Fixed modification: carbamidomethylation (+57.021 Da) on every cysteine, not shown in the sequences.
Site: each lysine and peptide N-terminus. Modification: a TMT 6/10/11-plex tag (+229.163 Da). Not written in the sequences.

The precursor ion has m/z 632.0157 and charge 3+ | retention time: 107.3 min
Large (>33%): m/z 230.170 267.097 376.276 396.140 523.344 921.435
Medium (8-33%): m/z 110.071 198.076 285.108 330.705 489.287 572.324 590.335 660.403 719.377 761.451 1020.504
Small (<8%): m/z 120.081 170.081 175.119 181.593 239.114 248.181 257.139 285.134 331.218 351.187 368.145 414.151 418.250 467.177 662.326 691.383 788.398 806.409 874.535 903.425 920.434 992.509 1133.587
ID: TSATESDVLTHFK [confident]
Modifications: only the fixed ones
Chemical formula: C78[13C]8H138N18[15N]2O27
Theoretical neutral mass: 1893.0249 Da
Explained intensity: 74%
Bond coverage: 12 of 12
Measured neutral mass: 1893.025 Da
Identified fragments: [(110.071, "imm. H"), (120.081, "imm. F"), (230.170, "tag ion"), (239.114, "internal TH"), (257.139, "internal HF-CO"), (285.134, "internal HF"), (330.705, "y3^2"), (331.218, "b1"), (376.276, "y1"), (418.250, "b2"), (489.287, "b3"), (523.344, "y2"), (572.324, "b4-H2O"), (590.335, "b4"), (660.403, "y3"), (691.383, "a5"), (719.377, "b5"), (761.451, "y4"), (788.398, "b6-H2O"), (806.409, "b6"), (874.535, "y5"), (903.425, "b7-H2O"), (921.435, "b7"), (992.509, "a8"), (1020.504, "b8"), (1133.587, "b9")]

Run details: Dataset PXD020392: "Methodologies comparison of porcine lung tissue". Organism(s): Sus scrofa domesticus. Recorded for this sample: material: lung tissue; tmt mix: control and hydrogen sulfide inhalation lung samples; fraction: fraction 4. Digest: trypsin. Fragmentation: HCD; instrument: Orbitrap Fusion Lumos.